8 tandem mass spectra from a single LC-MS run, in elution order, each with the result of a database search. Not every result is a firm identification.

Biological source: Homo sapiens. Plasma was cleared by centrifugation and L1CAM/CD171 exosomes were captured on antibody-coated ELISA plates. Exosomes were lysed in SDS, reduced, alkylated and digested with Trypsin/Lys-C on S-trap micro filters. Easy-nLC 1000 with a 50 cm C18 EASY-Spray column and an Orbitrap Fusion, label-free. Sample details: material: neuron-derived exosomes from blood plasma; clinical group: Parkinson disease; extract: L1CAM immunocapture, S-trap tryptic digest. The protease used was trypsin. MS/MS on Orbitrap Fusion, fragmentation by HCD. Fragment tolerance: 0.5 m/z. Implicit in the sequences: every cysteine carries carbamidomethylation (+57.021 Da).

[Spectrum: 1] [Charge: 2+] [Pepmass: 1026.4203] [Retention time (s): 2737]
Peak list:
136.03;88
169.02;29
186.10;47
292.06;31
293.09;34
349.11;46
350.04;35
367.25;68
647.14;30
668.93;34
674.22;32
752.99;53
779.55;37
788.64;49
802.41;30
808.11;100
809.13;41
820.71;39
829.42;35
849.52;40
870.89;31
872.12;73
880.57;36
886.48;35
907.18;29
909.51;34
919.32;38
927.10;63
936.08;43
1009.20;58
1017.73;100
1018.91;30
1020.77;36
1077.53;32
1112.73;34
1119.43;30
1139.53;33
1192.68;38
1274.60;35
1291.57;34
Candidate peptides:
1. QSSYGQHGSGSSQSSGYGQY | 90%
Species: Homo sapiens
Explained peaks: 367.25 [y3], 674.22 [y6], 1291.57 [b13], 936.08 [b19^2], 292.06 [y2-18], 349.11 [y3-18], 1017.73 [precursor-18^2], 136.03 [imm. Y]

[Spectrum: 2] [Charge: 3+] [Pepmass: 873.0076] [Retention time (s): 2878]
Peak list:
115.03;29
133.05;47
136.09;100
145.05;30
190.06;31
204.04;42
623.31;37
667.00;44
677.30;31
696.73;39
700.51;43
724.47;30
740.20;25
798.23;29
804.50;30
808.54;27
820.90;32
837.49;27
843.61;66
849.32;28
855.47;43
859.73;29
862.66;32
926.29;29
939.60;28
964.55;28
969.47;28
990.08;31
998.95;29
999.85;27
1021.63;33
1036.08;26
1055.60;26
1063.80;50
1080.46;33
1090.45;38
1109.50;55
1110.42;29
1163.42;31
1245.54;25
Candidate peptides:
1. GGSGGSHGGGSGFGGESGGSYGGGEEASGSGGG | 90%
Species: Homo sapiens
Explained peaks: 133.05 [y2], 190.06 [y3], 115.03 [b2], 798.23 [b11], 855.47 [b12], 1245.54 [b16], 623.31 [b16^2], 667.00 [b17^2], 849.32 [b21^2], 998.95 [b25^2], 1063.80 [b26^2], 837.49 [b12-18], 990.08 [b25-18^2], 136.09 [imm. Y]

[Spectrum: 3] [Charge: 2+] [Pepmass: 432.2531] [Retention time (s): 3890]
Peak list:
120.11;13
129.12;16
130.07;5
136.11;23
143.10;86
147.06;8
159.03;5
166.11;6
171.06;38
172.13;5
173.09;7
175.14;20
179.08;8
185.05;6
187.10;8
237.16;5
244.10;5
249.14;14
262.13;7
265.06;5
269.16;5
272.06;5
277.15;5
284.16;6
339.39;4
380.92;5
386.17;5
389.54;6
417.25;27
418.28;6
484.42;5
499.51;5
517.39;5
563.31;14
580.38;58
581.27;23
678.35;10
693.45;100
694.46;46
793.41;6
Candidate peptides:
1. AVLYLER | 95%
Species: Homo sapiens
Explained peaks: 175.14 [y1], 417.25 [y3], 580.38 [y4], 693.45 [y5], 171.06 [b2], 284.16 [b3], 563.31 [y4-17], 143.10 [a2], 136.11 [imm. Y], 418.28 [y3 M+1], 581.27 [y4 M+1], 694.46 [y5 M+1]

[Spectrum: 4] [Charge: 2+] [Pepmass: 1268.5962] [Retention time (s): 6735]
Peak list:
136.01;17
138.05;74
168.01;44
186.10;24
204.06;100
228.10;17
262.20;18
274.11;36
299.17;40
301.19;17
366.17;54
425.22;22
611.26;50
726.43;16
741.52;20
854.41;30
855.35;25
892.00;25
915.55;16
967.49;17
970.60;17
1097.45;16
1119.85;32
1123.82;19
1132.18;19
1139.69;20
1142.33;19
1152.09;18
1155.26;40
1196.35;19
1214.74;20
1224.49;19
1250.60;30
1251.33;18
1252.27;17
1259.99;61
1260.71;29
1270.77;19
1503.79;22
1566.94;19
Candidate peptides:
1. VQALEEANN[Deamidated]DLENKIQDWYDK | 85%
2. VQALEEANNDLEN[Deamidated]KIQDWYDK | 5%
Localization is not certain.
Species: Homo sapiens
Explained peaks (top candidate): 262.20 [y2], 425.22 [y3], 611.26 [y4], 854.41 [y6], 967.49 [y7], 1566.94 [y12], 1119.85 [y18^2], 1155.26 [y19^2], 228.10 [b2], 299.17 [b3], 741.52 [b7], 970.60 [b9], 726.43 [y5 or y11^2], 1259.99 [precursor-18^2], 136.01 [imm. Y]

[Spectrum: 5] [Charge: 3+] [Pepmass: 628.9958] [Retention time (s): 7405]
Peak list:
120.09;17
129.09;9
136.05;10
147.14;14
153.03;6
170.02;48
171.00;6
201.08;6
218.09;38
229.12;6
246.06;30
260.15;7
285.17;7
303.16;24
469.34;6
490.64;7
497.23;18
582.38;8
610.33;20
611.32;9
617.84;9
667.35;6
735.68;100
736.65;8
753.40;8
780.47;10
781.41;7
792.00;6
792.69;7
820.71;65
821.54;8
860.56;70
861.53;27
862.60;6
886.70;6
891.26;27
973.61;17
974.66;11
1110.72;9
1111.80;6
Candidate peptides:
1. NMGLPDFHIPENLFLK | 99%
Species: Homo sapiens
Explained peaks: 147.14 [y1], 260.15 [y2], 860.56 [y7], 973.61 [y8], 1110.72 [y9], 735.68 [y12^2], 490.64 [y12^3], 792.00 [y13^2], 820.71 [y14^2], 246.06 [b2], 303.16 [b3], 129.09 [y1-18], 229.12 [b2-17], 285.17 [b3-18], 610.33 [b6-18], 218.09 [a2], 120.09 [imm. F], 861.53 [y7 M+1], 974.66 [y8 M+1], 1111.80 [y9 M+1]

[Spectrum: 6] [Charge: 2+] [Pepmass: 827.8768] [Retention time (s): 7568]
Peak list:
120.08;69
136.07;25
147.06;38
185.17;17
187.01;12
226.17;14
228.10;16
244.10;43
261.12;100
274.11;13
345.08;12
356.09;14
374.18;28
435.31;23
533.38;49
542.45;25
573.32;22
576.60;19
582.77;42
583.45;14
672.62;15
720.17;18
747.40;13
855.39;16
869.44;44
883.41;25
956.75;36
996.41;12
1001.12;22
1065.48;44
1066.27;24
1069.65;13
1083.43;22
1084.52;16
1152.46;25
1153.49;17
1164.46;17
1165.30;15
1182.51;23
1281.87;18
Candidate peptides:
1. M[Oxidation]PCAEDYLSVVLNQ | 95%
Species: Homo sapiens
Explained peaks: 147.06 [y1], 261.12 [y2], 374.18 [y3], 720.17 [b6], 883.41 [b7], 996.41 [b8], 1083.43 [b9], 1182.51 [b10], 244.10 [y2-17], 1065.48 [b9-18], 1164.46 [b10-18], 120.08 [a1], 136.07 [imm. Y], 1084.52 [b9 M+1], 1165.30 [b10-18 M+1]

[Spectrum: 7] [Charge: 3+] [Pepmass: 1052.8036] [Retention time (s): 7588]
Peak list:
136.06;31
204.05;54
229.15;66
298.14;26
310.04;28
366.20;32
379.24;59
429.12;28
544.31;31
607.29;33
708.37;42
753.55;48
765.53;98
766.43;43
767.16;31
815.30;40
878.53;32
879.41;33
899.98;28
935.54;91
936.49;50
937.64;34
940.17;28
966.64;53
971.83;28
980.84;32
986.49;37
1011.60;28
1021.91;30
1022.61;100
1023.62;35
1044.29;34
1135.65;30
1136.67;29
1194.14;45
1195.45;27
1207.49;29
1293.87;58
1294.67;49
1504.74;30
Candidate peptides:
1. EVVTS[Formyl]EDGSDCPEAMDLGTLSGIGTLDGFR | 25%
2. EVVTSEDGS[Formyl]DCPEAMDLGTLSGIGTLDGFR | 5%
3. EVVT[Formyl]SEDGSDCPEAMDLGTLSGIGTLDGFR | 5%
Localization is not certain.
Explained peaks (top candidate): 379.24 [y3], 607.29 [y5], 708.37 [y6], 765.53 [y7], 878.53 [y8], 935.54 [y9], 1022.61 [y10], 1135.65 [y11], 1293.87 [y13], 229.15 [b2], 429.12 [b4], 544.31 [b5], 1207.49 [b11], 1011.60 [b19^2], 1504.74 [b14 or y15-17], 766.43 [y7 M+1], 936.49 [y9 M+1], 1023.62 [y10 M+1]

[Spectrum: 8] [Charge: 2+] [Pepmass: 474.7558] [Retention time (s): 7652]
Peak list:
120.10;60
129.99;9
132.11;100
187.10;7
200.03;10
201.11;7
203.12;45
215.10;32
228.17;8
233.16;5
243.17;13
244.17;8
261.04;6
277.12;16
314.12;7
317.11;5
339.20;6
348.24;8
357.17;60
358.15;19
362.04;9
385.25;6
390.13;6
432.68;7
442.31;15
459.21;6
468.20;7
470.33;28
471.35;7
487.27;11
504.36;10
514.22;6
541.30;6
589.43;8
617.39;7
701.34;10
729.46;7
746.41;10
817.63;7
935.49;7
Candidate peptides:
1. LENLFEAL | 99%
Species: Homo sapiens
Explained peaks: 132.11 [y1], 203.12 [y2], 243.17 [b2], 357.17 [b3], 470.33 [b4], 617.39 [b5], 746.41 [b6], 314.12 [y3-18], 339.20 [b3-18], 729.46 [b6-17], 215.10 [a2], 442.31 [a4], 589.43 [a5], 120.10 [imm. F], 358.15 [b3 M+1], 471.35 [b4 M+1]